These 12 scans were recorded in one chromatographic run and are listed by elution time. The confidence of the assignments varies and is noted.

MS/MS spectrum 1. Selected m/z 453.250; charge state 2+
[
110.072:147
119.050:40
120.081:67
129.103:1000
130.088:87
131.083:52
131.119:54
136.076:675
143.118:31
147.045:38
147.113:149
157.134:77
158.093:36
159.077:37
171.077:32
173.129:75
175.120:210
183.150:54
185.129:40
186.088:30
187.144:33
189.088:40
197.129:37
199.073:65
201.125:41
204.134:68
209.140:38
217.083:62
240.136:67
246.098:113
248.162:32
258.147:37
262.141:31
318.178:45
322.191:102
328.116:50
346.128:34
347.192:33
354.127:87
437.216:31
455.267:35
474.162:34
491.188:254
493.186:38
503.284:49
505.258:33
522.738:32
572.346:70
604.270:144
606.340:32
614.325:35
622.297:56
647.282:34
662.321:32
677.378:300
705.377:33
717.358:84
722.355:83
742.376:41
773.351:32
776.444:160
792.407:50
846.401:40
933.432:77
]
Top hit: ISETTGLGK
How sure: 0.55
Competing matches: LSVESKDK, 0.10
More than one sequence is compatible with the scan.
Matched peaks for the leading candidate: y1-H2O = 129.103, y1 = 147.113, y1-NH3 = 130.088, a2 = 173.129, y2 = 204.134, y8 = 792.407, b2 = 201.125, y7 = 705.377

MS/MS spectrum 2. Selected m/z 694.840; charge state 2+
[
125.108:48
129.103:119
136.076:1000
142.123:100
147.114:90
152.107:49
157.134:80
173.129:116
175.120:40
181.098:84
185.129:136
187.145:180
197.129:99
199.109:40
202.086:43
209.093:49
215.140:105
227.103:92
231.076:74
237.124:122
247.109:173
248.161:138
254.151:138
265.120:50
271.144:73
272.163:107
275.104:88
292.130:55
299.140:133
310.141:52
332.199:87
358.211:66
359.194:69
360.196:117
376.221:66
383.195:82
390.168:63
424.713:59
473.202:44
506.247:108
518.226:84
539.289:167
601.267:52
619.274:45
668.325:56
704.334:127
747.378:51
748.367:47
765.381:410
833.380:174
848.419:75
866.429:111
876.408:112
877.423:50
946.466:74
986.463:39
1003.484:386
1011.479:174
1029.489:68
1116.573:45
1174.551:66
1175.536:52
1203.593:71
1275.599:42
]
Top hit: LTYYT[Dehydrated]PEYQTK
How sure: 0.85
Modifications: dehydration on T5; Matched intensity: 61%; Bond coverage: 10 of 10
Matched peaks: imm Y = 136.076, y6 = 765.381, a2 = 187.145, y8 = 1011.479, YT[Dehydrated] internal = 247.109, y4 = 539.289, y2 = 248.161, TY-CO internal = 237.124, y1-H2O = 129.103, b3-H2O = 360.196, y8²⁺ = 506.247, b2 = 215.140, b2-H2O = 197.129, PE internal = 227.103, y1 = 147.114, PEYQ internal = 518.226, T[Dehydrated]P internal = 181.098, y6²⁺ = 383.195, y7 = 848.419, y3-NH3 = 359.194, y3 = 376.221, y3-H2O = 358.211, y9 = 1174.551, PEY internal = 390.168, y7²⁺ = 424.713, y5 = 668.325, YQ internal = 292.130, T[Dehydrated]PE internal = 310.141, y6-H2O = 747.378, TY internal = 265.120, PE-H2O internal = 209.093, PEYQT internal = 619.274, YT[Dehydrated]PE internal = 473.202, y10 = 1275.599, PE-CO internal = 199.109

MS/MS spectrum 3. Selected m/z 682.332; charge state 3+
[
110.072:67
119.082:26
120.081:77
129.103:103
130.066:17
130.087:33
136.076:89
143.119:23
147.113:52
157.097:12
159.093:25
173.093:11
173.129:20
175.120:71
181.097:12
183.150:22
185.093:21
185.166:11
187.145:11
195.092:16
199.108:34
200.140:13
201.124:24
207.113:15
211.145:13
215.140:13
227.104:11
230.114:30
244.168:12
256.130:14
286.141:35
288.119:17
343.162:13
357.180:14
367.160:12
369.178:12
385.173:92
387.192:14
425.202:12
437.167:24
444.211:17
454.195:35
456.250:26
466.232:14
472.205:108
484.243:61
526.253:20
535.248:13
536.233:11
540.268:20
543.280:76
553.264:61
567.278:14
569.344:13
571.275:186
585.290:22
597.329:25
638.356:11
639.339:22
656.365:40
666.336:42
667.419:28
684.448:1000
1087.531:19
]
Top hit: not identified

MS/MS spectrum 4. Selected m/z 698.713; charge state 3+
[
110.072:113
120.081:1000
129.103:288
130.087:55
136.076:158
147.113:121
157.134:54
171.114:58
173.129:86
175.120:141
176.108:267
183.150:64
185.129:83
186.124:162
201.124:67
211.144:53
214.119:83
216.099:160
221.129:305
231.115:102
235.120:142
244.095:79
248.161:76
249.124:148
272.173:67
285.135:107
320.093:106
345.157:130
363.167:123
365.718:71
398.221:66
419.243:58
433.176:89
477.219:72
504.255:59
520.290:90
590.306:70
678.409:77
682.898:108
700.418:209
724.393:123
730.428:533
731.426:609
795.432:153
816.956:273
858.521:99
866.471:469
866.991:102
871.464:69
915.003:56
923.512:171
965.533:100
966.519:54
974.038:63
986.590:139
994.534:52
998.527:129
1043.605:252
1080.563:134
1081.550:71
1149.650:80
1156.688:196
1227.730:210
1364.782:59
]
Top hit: FTNVGNPHALGQKPLTFPR
How sure: 0.99
Modifications: none; Matched intensity: 64%; Bond coverage: 16 of 18
Matched peaks: imm F = 120.081, y13²⁺ = 731.426, y6 = 730.428, a2 = 221.129, y15²⁺ = 816.956, y9 = 1043.605, y11 = 1227.730, y10 = 1156.688, y17²⁺ = 923.512, NV-CO internal = 186.124, TN internal = 216.099, b2 = 249.124, PH internal = 235.120, y1 = 175.120, y8 = 986.590, b3-H2O = 345.157, b3 = 363.167, imm H = 110.072, y12²⁺ = 682.898, b2-H2O = 231.115, y18-NH3²⁺ = 965.533, y7 = 858.521, y4 = 520.290, NV internal = 214.119, AL internal = 185.129, y6²⁺ = 365.718, y2 = 272.173, PL-CO internal = 183.150, y18²⁺ = 974.038, y12 = 1364.782, LG internal = 171.114, y3 = 419.243, y17-NH3²⁺ = 915.003, AL-CO internal = 157.134, PL internal = 211.144

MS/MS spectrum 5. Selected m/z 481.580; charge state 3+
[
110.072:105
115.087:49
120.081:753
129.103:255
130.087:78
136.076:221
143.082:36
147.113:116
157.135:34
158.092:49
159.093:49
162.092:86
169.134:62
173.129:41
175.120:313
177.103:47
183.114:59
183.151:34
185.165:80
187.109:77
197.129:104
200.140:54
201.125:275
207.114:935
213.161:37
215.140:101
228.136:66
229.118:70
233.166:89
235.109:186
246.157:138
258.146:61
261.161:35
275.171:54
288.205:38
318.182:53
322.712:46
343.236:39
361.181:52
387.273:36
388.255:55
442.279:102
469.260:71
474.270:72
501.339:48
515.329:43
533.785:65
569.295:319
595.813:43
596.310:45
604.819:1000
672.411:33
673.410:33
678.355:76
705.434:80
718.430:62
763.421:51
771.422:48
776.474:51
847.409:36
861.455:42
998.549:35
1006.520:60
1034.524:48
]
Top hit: SFAAEEISAQVLR with a sodium ion in place of a proton (+21.982 Da) (unlocalised)
How sure: 0.90
Matched peaks: y11²⁺ = 604.819, a2 = 207.114, imm F = 120.081, y10²⁺ = 569.295, y1 = 175.120, IS internal = 201.125, b2 = 235.109, VL-CO internal = 185.165, y12²⁺ = 678.355, y8²⁺ = 469.260, QV internal = 228.136, y9²⁺ = 533.785, IS-H2O internal = 183.114, QV-CO internal = 200.140, AA-CO internal = 115.087, y1-NH3 = 158.092, y11-NH3²⁺ = 596.310, y4 = 515.329, y11-H2O²⁺ = 595.813, IS-CO internal = 173.129, y2 = 288.205, VL internal = 213.161, y3 = 387.273, AA internal = 143.082

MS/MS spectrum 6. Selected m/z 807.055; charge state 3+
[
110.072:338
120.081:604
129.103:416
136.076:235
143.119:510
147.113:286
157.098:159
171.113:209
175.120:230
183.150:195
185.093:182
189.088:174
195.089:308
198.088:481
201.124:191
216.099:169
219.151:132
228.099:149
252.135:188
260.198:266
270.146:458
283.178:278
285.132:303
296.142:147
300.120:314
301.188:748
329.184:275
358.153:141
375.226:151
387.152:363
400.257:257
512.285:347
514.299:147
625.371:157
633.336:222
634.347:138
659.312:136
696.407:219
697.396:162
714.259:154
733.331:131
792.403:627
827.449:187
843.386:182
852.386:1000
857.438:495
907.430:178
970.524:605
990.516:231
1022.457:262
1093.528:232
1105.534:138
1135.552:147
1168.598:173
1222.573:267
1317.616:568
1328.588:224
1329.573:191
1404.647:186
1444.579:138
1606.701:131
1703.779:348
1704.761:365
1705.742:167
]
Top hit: GTGIVTSVPSDSPDDYMALHDLK with an M+1 precursor
How sure: 0.99
Modifications: none; Matched intensity: 49%; Bond coverage: 15 of 22
Matched peaks: y15²⁺ = 852.386, a4 = 301.188, y11 = 1317.616, b3-H2O = 198.088, y1-H2O = 129.103, b17-H2O = 1704.761, PSDS internal = 387.152, y15 = 1703.779, y4 = 512.285, imm H = 110.072, PSD internal = 300.120, y1 = 147.113, b4 = 329.184, y2 = 260.198, imm Y = 136.076, y20-NH3²⁺ = 1093.528, y8 = 990.516, y6 = 696.407, y7 = 827.449, y12 = 1404.647, y15-H2O²⁺ = 843.386, b3 = 216.099, b8-H2O = 697.396, y5 = 625.371, y3 = 375.226, y9 = 1105.534, y11²⁺ = 659.312, y14 = 1606.701

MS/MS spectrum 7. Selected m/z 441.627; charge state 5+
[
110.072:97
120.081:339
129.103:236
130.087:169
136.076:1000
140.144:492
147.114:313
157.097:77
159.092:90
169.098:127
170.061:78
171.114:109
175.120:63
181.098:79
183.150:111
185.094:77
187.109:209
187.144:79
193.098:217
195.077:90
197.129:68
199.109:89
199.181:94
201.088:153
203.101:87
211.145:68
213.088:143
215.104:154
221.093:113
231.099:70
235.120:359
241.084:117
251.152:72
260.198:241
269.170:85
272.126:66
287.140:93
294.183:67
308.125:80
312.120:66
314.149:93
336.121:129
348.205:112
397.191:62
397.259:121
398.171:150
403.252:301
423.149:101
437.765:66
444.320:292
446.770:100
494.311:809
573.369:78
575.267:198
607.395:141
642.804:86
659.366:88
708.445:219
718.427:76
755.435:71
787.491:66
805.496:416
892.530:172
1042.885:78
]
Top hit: WKPLTDVVDGYSPTLPHLK with a calcium ion in place of two protons (+37.947 Da) (unlocalised)
How sure: 0.90
Matched peaks: imm Y = 136.076, y4 = 494.311, y7 = 805.496, PH internal = 235.120, y1 = 147.114, y7²⁺ = 403.252, y2 = 260.198, y1-H2O = 129.103, y6 = 708.445, GY-CO internal = 193.098, VD-CO internal = 187.109, b10²⁺ = 575.267, y8 = 892.530, y1-NH3 = 130.087, VD internal = 215.104, y5 = 607.395, DGY internal = 336.121, y3 = 397.259, GY internal = 221.093, LPH internal = 348.205, PL-CO internal = 183.150, PT-CO internal = 171.114, y8²⁺ = 446.770, imm H = 110.072, imm W = 159.092, PT internal = 199.109, y7³⁺ = 269.170, GYS internal = 308.125, PT-H2O internal = 181.098, SP-CO internal = 157.097, SP internal = 185.094, HL internal = 251.152, PL internal = 211.145, VDG internal = 272.126, y8-H2O²⁺ = 437.765, y7-H2O = 787.491

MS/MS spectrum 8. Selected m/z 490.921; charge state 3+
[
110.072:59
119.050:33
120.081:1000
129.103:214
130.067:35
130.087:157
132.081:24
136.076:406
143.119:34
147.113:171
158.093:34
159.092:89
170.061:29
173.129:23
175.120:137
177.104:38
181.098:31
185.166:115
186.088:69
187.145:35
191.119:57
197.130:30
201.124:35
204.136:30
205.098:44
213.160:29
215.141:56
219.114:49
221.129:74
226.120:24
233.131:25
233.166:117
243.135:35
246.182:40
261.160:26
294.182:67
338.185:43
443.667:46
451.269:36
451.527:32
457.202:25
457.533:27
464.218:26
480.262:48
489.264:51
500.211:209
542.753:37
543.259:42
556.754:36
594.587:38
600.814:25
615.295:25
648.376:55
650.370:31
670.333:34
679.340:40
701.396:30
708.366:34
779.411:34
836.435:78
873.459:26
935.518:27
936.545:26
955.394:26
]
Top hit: unassigned

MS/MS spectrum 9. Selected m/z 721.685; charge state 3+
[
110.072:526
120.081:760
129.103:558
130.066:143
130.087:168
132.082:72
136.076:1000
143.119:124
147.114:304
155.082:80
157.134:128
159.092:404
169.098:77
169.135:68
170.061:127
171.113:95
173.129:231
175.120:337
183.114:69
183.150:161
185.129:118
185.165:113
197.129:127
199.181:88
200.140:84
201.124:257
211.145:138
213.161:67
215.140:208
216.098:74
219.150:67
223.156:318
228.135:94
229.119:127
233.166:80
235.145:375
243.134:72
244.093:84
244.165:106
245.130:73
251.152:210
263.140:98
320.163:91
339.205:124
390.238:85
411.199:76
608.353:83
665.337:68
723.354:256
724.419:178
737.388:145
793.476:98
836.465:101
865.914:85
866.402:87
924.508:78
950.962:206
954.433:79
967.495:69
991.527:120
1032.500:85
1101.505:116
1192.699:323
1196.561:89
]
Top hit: VYGLNEIQAGEMVEFASGVK and a sodium ion in place of a proton (+21.982 Da), position not fixed by the fragments
How sure: 0.40
Matched peaks: imm Y = 136.076, imm F = 120.081, y1-H2O = 129.103, a2 = 235.145, y1 = 147.114, y18²⁺ = 950.962, y1-NH3 = 130.087, y7 = 737.388, y10-NH3 = 1101.505, y8 = 836.465, b2 = 263.140, b3 = 320.163, b11 = 1196.561, y4 = 390.238, y19²⁺ = 1032.500, y16²⁺ = 865.914, y6 = 608.353, ASG internal = 216.098, b2-H2O = 245.130, y9 = 967.495

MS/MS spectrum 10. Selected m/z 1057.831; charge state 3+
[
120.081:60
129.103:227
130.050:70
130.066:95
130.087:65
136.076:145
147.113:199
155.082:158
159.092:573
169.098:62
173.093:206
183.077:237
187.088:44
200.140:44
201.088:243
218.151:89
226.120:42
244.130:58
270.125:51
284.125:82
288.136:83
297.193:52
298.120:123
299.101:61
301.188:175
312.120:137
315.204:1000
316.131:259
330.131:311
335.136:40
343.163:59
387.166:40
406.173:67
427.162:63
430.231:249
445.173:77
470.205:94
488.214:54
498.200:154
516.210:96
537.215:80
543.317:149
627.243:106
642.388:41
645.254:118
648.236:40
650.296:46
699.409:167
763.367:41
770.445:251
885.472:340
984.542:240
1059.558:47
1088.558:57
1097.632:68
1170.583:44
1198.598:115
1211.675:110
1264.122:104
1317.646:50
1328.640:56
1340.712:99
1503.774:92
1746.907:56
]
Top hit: EAEWEMGYNAMLDKYENLVDAGVIDPAK
How sure: 0.75
Matched peaks: y3 = 315.204, imm W = 159.092, y9 = 885.472, b3 = 330.131, EW internal = 316.131, y8 = 770.445, y4 = 430.231, b2 = 201.088, y10 = 984.542, b2-H2O = 183.077, y1-H2O = 129.103, a2 = 173.093, y1 = 147.113, y7 = 699.409, b4-H2O = 498.200, y5 = 543.317, imm Y = 136.076, b3-H2O = 312.120, EW-H2O internal = 298.120, b5 = 645.254, y22²⁺ = 1198.598, y12 = 1211.675, b5-H2O = 627.243, y23²⁺ = 1264.122, y13 = 1340.712, b4 = 516.210, y14 = 1503.774, y2 = 218.151, EW-CO internal = 288.136, DPA internal = 284.125, EWE internal = 445.173, y11 = 1097.632, GYNA internal = 406.173, y1-NH3 = 130.087, EWE-H2O internal = 427.162, PA internal = 169.098, VDAG internal = 343.163, DK internal = 244.130, y20²⁺ = 1088.558, y16 = 1746.907, y24²⁺ = 1328.640, a4 = 488.214, y3-H2O = 297.193, y2-H2O = 200.140, y6 = 642.388, GYN internal = 335.136, AEW internal = 387.166

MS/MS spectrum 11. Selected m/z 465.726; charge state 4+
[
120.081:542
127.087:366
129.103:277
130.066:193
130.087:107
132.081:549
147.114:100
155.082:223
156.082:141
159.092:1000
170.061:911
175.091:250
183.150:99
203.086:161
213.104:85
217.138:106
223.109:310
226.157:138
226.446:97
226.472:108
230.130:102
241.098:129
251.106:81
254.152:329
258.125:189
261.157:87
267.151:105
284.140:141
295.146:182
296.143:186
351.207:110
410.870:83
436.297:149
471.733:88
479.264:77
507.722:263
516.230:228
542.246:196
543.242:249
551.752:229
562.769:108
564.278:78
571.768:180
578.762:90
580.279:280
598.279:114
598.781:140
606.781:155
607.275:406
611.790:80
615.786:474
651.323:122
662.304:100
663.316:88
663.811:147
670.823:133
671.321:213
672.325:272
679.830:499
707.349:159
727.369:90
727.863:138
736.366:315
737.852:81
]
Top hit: WAMLGAAGFVIPEAFNK plus a calcium ion in place of two protons (+37.947 Da), site not determined
How sure: 0.90
Matched peaks: imm W = 159.092, imm F = 120.081, y13²⁺ = 679.830, y14²⁺ = 736.366, y10²⁺ = 580.279, y1-H2O = 129.103, AM-CO internal = 175.091, y13-NH3²⁺ = 671.321, b2 = 258.125, y10-NH3²⁺ = 571.768, AM internal = 203.086, y14-NH3²⁺ = 727.863, y13-H2O²⁺ = 670.823, y12²⁺ = 651.323, y1-NH3 = 130.087, a2 = 230.130, y1 = 147.114, y14-H2O²⁺ = 727.369, y2 = 261.157, y4 = 479.264

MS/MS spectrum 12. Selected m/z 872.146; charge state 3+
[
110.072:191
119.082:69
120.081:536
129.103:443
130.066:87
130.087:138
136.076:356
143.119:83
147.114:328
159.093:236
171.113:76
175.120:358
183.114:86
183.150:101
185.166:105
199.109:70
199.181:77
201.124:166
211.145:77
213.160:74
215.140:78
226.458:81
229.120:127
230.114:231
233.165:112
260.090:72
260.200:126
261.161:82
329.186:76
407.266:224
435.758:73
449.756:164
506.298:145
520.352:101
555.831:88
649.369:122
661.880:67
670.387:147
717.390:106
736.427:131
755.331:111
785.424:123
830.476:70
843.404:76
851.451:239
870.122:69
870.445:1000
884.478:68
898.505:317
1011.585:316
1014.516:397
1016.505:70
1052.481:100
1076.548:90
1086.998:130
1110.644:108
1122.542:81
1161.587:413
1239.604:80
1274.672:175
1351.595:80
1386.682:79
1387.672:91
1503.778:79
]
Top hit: KKVDAGADLIVTQLFYDTDIFLK with an M+1 precursor
How sure: 0.99
Modifications: none; Matched intensity: 60%; Bond coverage: 15 of 22
Matched peaks: imm F = 120.081, b2²⁺ = 129.103, y9 = 1161.587, y8 = 1014.516, imm Y = 136.076, y1 = 147.114, b9 = 898.505, b10 = 1011.585, y7 = 851.451, TQ internal = 230.114, y3 = 407.266, y10 = 1274.672, VT internal = 201.124, b9²⁺ = 449.756, b7 = 670.387, b10²⁺ = 506.298, y1-NH3 = 130.087, y6 = 736.427, DL internal = 229.120, y2 = 260.200, b8 = 785.424, LF-CO internal = 233.165, b11 = 1110.644, IV-CO internal = 185.166, y4 = 520.352, b11²⁺ = 555.831, VT-H2O internal = 183.114, LF internal = 261.161, y12 = 1503.778, VTQ internal = 329.186, IV internal = 213.160, b13-NH3²⁺ = 661.880

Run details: The digestion used trypsin. The experiment used HCD for fragmentation.